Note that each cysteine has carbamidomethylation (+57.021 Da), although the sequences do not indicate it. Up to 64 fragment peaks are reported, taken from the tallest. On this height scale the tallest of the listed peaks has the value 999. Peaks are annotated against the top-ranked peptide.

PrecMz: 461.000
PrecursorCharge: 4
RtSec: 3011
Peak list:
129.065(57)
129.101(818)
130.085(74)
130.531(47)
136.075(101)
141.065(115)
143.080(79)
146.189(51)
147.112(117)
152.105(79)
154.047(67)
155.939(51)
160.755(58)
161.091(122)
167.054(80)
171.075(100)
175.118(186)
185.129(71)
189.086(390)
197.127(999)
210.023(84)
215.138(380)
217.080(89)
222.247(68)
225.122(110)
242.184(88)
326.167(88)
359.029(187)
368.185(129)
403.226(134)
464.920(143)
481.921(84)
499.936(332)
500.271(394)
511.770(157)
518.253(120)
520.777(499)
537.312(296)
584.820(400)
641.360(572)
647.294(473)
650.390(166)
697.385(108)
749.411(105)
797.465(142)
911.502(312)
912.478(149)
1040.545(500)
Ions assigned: 129.10 -> y(1)-H2O+; 130.09 -> y(1)-NH3+; 147.11 -> y(1)+; 161.09 -> int(TS-CO); 171.08 -> int(TS-H2O); 189.09 -> int(TS); 215.14 -> a(2)+; 217.08 -> int(SE); 225.12 -> b(2)-H2O+; 242.18 -> int(LK); 326.17 -> b(3)-H2O+; 499.94 -> y(12)+++; 500.27 -> int(ELKE); 511.77 -> y(8)-H2O++; 520.78 -> y(8)++; 537.31 -> y(4)+; 584.82 -> y(9)++; 641.36 -> y(10)++; 650.39 -> y(5)+; 749.41 -> y(12)++; 797.47 -> y(6)+; 911.50 -> y(7)+; 1040.55 -> y(8)+
Match: ELTSELKENFIRFSK (near certain)
Modified residues: none; Calculated mass: 1839.9731 Da; Matched intensity: 63%

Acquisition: The sample is from Homo sapiens. The enzyme used for digestion was trypsin. Fragmentation was done with HCD.